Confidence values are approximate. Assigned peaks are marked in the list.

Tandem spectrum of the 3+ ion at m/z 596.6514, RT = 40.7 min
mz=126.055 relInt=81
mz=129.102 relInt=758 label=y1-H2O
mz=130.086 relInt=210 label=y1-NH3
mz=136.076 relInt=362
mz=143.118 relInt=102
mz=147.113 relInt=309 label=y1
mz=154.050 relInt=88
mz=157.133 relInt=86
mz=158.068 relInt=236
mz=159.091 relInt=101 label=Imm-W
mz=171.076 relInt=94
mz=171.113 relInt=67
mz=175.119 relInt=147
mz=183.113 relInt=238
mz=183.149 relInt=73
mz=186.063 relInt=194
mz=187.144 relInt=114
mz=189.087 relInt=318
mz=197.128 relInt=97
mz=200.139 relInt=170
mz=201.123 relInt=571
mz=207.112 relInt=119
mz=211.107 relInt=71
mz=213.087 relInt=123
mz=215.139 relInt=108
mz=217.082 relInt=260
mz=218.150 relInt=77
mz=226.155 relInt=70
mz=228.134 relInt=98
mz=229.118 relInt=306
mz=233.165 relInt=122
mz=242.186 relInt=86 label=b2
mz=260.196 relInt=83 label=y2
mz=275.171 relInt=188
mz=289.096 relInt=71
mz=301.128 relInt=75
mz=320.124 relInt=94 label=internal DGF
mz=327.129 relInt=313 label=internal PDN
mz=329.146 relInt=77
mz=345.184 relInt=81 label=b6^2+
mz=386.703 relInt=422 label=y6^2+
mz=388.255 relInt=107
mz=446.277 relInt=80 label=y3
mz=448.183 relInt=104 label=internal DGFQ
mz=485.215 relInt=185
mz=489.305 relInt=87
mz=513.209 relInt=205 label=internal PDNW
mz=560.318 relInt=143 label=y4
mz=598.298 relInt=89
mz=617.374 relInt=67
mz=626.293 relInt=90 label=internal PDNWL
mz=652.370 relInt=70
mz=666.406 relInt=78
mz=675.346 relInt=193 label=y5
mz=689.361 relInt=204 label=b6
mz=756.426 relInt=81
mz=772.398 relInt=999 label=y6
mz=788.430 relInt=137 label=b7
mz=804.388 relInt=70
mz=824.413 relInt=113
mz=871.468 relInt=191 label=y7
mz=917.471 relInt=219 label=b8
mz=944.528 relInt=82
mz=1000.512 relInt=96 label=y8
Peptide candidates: {"IKDGFQVEVPDNWLK": 0.99}
PTMs: none
Calculated mass: 1786.9254 Da
Intensity explained: 47%
Bond coverage: 10 of 14
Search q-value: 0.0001
Protein's organism: Roseburia intestinalis
Precursor neutral mass: 1786.932 Da

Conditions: Organism: Roseburia intestinalis L1-82. Sample conditions: strain: L1-82; genome: PRJNA30005; medium: YCFA with 0.5% glucose; time: mid-exponential phase. The protease here was trypsin. Acquisition details: instrument Q Exactive, fragmentation HCD.